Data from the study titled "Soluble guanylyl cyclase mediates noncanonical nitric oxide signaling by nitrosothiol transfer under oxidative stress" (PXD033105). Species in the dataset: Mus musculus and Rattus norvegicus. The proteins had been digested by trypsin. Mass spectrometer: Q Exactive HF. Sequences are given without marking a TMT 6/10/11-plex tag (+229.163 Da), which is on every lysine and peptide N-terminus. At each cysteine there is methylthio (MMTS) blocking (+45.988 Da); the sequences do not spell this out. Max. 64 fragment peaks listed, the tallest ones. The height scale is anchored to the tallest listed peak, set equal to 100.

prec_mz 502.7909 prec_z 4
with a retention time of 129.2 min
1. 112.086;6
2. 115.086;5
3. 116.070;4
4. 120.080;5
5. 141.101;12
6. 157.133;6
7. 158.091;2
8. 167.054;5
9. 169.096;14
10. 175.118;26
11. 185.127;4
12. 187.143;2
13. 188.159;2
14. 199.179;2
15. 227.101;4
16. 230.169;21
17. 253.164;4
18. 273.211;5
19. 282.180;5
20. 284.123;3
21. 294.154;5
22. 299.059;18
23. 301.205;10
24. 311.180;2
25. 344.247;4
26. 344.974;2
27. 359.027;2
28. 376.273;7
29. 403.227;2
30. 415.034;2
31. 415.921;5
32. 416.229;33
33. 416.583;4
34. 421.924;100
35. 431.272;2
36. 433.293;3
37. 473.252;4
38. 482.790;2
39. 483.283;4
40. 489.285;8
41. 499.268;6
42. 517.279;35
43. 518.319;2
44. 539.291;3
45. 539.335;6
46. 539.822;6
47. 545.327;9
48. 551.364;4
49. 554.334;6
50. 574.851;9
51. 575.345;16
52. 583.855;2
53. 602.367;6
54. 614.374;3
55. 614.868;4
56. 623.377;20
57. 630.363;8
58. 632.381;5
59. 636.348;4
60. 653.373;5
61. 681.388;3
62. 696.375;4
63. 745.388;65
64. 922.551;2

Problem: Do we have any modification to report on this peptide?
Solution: No modification to report.

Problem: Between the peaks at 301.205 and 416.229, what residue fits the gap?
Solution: Measured gap 115.024 versus residue mass 115.027: a match to aspartate (D).

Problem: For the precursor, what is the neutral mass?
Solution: 2007.134 Da, where the mass equals 4 times (m/z − 1.00728).

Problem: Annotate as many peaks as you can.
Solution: 112.086 imm. R-NH3; 141.101 PA-CO internal; 157.133 AL-CO internal; 158.091 y1-NH3; 169.096 PA internal; 175.118 y1; 185.127 AL internal; 230.169 whole tag; 273.211 a1; 282.180 PAL internal; 284.123 DPA internal; 301.205 b1; 311.180 RPG internal; 403.227 y3; 416.229 b2; 421.924 y11(3+); 482.790 y8-H2O(2+); 483.283 y8-NH3(2+); 489.285 a3; 499.268 b3-H2O; 517.279 b3; 539.291 PGRLD internal; 539.335 y9-H2O(2+); 539.822 y9-NH3(2+); 551.364 PALLR internal; 574.851 y10-H2O(2+); 575.345 y10-NH3(2+); 583.855 y10(2+); 602.367 a4; 623.377 y11-H2O(2+); 630.363 b4; 632.381 y11(2+); 681.388 y12-NH3(2+); 696.375 y6-NH3; 745.388 b5

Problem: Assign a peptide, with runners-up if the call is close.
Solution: {"ADTLDPALLRPGRLDR": "99%"}

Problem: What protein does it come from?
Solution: 26S proteasome regulatory subunit 6B (Psmc4, P54775, Mus musculus), residues 314 to 329.

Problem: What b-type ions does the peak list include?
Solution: b1, b2, b3, b4 and b5.